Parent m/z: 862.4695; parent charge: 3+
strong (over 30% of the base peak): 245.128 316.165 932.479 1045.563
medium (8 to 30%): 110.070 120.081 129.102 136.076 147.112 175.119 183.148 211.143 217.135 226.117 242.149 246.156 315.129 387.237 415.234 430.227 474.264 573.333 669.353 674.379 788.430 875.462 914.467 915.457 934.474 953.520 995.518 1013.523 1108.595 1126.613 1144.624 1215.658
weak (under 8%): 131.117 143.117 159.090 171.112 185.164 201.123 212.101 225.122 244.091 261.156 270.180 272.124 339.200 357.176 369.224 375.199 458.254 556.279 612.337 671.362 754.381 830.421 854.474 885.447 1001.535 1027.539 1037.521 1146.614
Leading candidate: LQDQALKESIPFAVIGSNTVVEAR (very strong, 99%)
Modified residues: none; Chemical formula: C114H189N31O37; Calculated mass: 2584.3861 Da; Backbone bonds with an ion: 19 of 23; Precursor neutral mass: 2584.387 Da; Order not fixed by the main ion series: L1-Q2, Q4-A5, K7-S9
Explained peaks: immonium F = 120.081 | internal AV-CO = 143.117 | internal AV = 171.112 | y1+ = 175.119 | internal IP-CO = 183.148 | internal SI = 201.123 | internal IP = 211.143 | internal PF-CO = 217.135 | b2-NH3+ = 225.122 | b2+ = 242.149 | internal QD = 244.091 | internal PF = 245.128 | y2+ = 246.156 | internal VIG = 270.180 | internal DQA = 315.129 | internal PFA = 316.165 | b3+ = 357.176 | y3+ = 375.199 | internal PFAV = 415.234 | y4+ = 474.264 | b5+ = 556.279 | y5+ = 573.333 | b11++ = 612.337 | b6+ = 669.353 | y6+ = 674.379 | y7+ = 788.430 | y8+ = 875.462 | y9-H2O+ = 914.467 | y9-NH3+ = 915.457 | y9+ = 932.479 | b9-H2O+ = 995.518 | b9+ = 1013.523 | y10-H2O+ = 1027.539 | y10+ = 1045.563 | b10-H2O+ = 1108.595 | b10+ = 1126.613 | y11+ = 1144.624 | y12+ = 1215.658

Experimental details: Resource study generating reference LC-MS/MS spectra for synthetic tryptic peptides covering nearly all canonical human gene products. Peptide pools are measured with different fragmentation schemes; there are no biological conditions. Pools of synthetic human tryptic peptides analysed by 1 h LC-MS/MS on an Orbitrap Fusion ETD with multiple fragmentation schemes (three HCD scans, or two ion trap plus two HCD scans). Recorded for this sample: run type: standard. The fragmentation method was HCD. These are synthetic peptides, not a digest.